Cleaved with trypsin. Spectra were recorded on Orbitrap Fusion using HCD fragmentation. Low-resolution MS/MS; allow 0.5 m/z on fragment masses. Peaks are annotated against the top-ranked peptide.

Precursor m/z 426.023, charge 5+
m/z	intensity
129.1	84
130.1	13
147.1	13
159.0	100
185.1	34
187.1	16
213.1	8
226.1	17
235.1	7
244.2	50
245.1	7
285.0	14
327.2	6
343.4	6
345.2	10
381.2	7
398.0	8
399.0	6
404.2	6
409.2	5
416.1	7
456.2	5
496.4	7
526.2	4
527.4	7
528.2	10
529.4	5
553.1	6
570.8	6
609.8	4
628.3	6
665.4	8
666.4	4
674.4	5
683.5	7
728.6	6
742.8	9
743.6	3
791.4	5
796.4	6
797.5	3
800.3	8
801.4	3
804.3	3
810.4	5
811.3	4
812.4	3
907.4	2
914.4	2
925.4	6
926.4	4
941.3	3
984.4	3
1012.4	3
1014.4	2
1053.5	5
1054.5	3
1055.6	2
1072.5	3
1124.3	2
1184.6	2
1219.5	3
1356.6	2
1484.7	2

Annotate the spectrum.
147.1 [y1 +K], 244.2 [y2 +P], 528.2 [y4 +FH], 665.4 [y5 +H], 796.4 [y6 +M], 925.4 [y7 +E], 1053.5 [y8 +K], 1184.6 [y9 +M], 1484.7 [y12 +TQA], 742.8 [y12(2+)], 187.1 [b2 +SV], 527.4 [b5 +LVK], 129.1 [y1-H2O], 226.1 [y2-H2O], 159.0 [a2], 666.4 [y5+i], 797.5 [y6+i], 926.4 [y7+i], 1054.5 [y8+i]

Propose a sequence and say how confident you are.
SVLVKDTQAMKEMHFHPK
Conf.: almost certain

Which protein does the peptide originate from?
Pyruvate carboxylase (LOC108715122, A0A1L8GCZ4), residues 1085 to 1102 (not unique: other genes encoding it, 1).

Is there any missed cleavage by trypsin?
Missed cleavage count: 2; located after K5 and K11.

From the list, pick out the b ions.
b2 and b5.

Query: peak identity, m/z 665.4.
The peak at m/z 665.4 is y5: the last 5 residues (HFHPK), charge 1+.